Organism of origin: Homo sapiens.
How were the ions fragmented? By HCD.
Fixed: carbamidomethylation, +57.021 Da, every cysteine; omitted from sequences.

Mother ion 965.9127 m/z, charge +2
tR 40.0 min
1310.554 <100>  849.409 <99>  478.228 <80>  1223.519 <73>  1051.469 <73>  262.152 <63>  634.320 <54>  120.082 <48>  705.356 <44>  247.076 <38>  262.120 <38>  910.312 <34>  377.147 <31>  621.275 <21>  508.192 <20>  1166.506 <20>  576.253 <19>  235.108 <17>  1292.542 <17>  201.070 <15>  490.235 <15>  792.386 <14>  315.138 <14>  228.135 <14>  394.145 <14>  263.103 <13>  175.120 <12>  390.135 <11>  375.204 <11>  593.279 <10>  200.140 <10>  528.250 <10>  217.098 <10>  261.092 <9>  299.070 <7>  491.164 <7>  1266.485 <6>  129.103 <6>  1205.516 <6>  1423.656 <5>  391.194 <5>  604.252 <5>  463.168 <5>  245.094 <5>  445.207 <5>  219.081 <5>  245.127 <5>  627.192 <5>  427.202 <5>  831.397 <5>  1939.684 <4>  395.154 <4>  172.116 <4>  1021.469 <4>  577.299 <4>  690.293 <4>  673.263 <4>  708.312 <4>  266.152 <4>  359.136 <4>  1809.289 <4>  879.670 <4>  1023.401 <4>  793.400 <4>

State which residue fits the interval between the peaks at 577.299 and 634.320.
The difference is 57.021, which corresponds to glycine (G), residue mass 57.021.

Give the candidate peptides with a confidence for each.
MDFNLSGDSDGSAGVSESR
Confidence in the match: 0.99

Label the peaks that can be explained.
1310.554  y14
849.409  y9
478.228  y4
1223.519  y13
1051.469  y11
262.152  y2
634.320  y6
120.082  immonium F
705.356  y7
247.076  b2
262.120  internal FN
377.147  internal DFN
621.275  b5
508.192  b4
1166.506  y12
235.108  internal DF-CO
1292.542  y14-H2O
490.235  internal DFNL
792.386  y8
228.135  internal NL
394.145  b3
263.103  internal DF
175.120  y1
375.204  internal FNL
593.279  a5
200.140  internal NL-CO
491.164  b4-NH3
1205.516  y13-H2O
391.194  y3
604.252  b5-NH3
219.081  a2
245.127  y2-NH3
831.397  y9-H2O
577.299  y5
690.293  b6-H2O
708.312  b6

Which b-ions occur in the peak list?
b2, b3, b4, b5 and b6.

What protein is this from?
Transcription factor SOX-5 (SOX5, P35711), residues 523 to 541.

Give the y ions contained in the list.
y1, y2, y3, y4, y5, y6, y7, y8, y9, y11, y12, y13 and y14.

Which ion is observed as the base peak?
At m/z 1310.554: y14, corresponding to the last 14 residues (SGDSDGSAGVSESR), charge 1+.